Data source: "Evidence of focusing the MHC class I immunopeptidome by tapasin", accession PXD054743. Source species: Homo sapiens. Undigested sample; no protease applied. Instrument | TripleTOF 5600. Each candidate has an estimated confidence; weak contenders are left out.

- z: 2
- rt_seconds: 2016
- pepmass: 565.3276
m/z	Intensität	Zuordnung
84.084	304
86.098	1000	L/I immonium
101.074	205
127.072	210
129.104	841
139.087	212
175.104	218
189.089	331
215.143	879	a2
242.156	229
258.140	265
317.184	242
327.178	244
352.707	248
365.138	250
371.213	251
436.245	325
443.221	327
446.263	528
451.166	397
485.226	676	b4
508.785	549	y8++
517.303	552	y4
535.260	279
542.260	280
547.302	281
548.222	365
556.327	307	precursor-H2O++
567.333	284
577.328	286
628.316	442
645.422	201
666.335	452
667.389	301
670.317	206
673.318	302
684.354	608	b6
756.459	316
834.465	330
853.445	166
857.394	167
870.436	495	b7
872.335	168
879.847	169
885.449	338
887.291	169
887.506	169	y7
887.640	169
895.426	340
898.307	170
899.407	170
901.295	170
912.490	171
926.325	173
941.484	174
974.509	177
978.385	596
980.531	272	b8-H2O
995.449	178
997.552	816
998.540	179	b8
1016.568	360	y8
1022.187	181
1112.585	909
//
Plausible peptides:
  IENQKAWKI	0.65
  EIRVDAWKL	0.25
More than one peptide fits the precursor and some of the fragments.